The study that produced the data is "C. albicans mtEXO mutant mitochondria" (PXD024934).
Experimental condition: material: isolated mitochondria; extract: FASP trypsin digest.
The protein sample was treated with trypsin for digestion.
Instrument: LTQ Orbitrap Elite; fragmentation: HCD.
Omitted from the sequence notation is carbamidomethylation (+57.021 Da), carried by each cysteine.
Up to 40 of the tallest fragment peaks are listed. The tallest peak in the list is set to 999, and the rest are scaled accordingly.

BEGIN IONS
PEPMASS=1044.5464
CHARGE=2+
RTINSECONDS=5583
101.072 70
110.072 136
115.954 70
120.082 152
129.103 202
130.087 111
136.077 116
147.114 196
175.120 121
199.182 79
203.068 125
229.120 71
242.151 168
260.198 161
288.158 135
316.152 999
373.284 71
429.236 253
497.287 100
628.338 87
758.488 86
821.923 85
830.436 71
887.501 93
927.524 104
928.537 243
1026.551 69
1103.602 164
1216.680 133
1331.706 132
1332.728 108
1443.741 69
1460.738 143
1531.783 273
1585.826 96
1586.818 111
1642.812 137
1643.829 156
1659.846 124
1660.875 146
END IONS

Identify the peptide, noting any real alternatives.
SDIIQAEDLSEEKQELLK
Match confidence: 0.99

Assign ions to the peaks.
316.152 [b3+], 1531.783 [y13+], 429.236 [b4+], 129.103 [y1-H2O+], 147.114 [y1+], 242.151 [internal IQ], 1103.602 [y9+], 260.198 [y2+], 1643.829 [y14-NH3+ isotope], 1460.738 [y12+], 1642.812 [y14-NH3+], 288.158 [a3+], 1216.680 [y10+], 1331.706 [y11+], 203.068 [b2+], 1659.846 [y14+], 130.087 [y1-NH3+], 628.338 [b6+], 758.488 [y6+], 821.923 [y14-NH3++], 229.120 [internal DI], 830.436 [y14++], 373.284 [y3+], 101.072 [immonium Q], 1443.741 [y12-NH3+]

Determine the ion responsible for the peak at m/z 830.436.
The peak at m/z 830.436 belongs to y14++, i.e. the last 14 residues (QAEDLSEEKQELLK), charge 2+.